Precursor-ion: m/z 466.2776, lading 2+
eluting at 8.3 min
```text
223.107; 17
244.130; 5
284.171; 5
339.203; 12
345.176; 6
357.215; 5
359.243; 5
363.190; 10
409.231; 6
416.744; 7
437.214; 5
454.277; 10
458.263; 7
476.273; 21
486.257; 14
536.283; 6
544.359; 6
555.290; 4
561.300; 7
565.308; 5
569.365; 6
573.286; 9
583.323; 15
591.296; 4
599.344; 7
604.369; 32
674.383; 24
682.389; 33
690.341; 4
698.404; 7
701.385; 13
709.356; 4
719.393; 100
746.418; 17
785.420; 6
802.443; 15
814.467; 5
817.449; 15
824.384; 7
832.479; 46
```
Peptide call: VIDKLESK, very strong, 99%
Molecular formula: C41H74N10O14 | Calculated mass: 930.5386 Da | Error: +2.2 ppm | Matched intensity: 53% | Backbone bonds with an ion: 6 of 7 | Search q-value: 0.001 | Precursor neutral mass: 930.541 Da | Order not shown by the fragments: S7-K8
Peak annotations: internal DK 244.130, y3-18 345.176, internal IDK 357.215, y3 363.190, y7^2 416.744, y4-18 458.263, y4 476.273, internal DKLE 486.257, b5 569.365, y5 604.369, b6 698.404, y6-18 701.385, y6 719.393, y7-18 814.467, y7 832.479

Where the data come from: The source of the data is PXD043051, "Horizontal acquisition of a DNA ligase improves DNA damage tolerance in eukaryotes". Source organism: Adineta vaga. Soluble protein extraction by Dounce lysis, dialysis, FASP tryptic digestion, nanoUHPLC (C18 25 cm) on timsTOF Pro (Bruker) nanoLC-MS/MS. Recorded for this sample: material: whole animal soluble protein extract. The proteins were cleaved with trypsin. Recorded on timsTOF Pro.